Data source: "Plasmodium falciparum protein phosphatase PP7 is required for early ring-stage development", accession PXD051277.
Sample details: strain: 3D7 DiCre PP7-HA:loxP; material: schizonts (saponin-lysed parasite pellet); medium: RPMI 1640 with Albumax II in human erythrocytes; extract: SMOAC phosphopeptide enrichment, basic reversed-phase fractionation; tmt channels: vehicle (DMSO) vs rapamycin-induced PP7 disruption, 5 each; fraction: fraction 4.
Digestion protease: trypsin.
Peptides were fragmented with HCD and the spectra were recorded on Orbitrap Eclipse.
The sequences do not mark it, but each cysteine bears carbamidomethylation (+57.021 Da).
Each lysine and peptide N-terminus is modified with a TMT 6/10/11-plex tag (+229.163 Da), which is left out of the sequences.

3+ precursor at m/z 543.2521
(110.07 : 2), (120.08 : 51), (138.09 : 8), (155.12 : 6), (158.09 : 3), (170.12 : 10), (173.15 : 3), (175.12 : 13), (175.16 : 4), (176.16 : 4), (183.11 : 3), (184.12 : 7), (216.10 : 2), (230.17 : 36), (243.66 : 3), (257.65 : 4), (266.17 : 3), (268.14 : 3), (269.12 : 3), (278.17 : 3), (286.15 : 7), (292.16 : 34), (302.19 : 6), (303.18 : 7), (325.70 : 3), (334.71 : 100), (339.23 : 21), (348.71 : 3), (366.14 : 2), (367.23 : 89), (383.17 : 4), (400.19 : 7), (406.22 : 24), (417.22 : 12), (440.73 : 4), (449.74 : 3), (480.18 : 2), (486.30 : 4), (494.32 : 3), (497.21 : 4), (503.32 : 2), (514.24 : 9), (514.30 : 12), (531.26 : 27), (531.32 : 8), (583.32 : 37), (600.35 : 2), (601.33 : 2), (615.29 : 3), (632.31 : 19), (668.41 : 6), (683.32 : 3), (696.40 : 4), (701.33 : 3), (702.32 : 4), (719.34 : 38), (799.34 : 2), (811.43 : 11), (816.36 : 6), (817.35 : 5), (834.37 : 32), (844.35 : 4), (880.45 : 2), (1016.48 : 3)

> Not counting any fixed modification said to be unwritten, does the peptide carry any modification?
Yes, list phosphorylation on S3.

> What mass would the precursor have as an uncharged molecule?
It comes to 1626.734 Da, via (m/z − 1.00728) × 3.

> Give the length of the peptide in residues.
11 amino acid residues.

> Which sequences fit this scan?
* HFS[Phospho]IDSTNNQR (prob. 0.99)

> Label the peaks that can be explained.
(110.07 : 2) [imm H], (120.08 : 51) [imm F], (138.09 : 8) [unassigned], (155.12 : 6) [unassigned], (158.09 : 3) [y1-NH3], (170.12 : 10) [unassigned], (173.15 : 3) [unassigned], (175.12 : 13) [y1], (175.16 : 4) [unassigned], (176.16 : 4) [unassigned], (183.11 : 3) [unassigned], (184.12 : 7) [b1^2], (216.10 : 2) [internal TN], (230.17 : 36) [cleaved tag], (243.66 : 3) [unassigned], (257.65 : 4) [b2^2], (266.17 : 3) [unassigned], (268.14 : 3) [unassigned], (269.12 : 3) [unassigned], (278.17 : 3) [unassigned], (286.15 : 7) [y2-NH3], (292.16 : 34) [b3-H3PO4^2], (302.19 : 6) [unassigned], (303.18 : 7) [y2], (325.70 : 3) [unassigned], (334.71 : 100) [unassigned], (339.23 : 21) [a1], (348.71 : 3) [b4-H3PO4^2], (366.14 : 2) [unassigned], (367.23 : 89) [b1], (383.17 : 4) [unassigned], (400.19 : 7) [y3-NH3], (406.22 : 24) [b5-H3PO4^2], (417.22 : 12) [y3], (440.73 : 4) [unassigned], (449.74 : 3) [b6-H3PO4^2], (480.18 : 2) [unassigned], (486.30 : 4) [a2], (494.32 : 3) [unassigned], (497.21 : 4) [unassigned], (503.32 : 2) [unassigned], (514.24 : 9) [y4-NH3], (514.30 : 12) [b2], (531.26 : 27) [y4], (531.32 : 8) [unassigned], (583.32 : 37) [b3-H3PO4], (600.35 : 2) [unassigned], (601.33 : 2) [unassigned], (615.29 : 3) [y5-NH3], (632.31 : 19) [y5], (668.41 : 6) [unassigned], (683.32 : 3) [unassigned], (696.40 : 4) [b4-H3PO4], (701.33 : 3) [y6-H2O], (702.32 : 4) [y6-NH3], (719.34 : 38) [y6], (799.34 : 2) [unassigned], (811.43 : 11) [b5-H3PO4], (816.36 : 6) [y7-H2O], (817.35 : 5) [y7-NH3], (834.37 : 32) [y7], (844.35 : 4) [unassigned], (880.45 : 2) [unassigned], (1016.48 : 3) [y9-H3PO4]

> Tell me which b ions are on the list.
b1 and b2.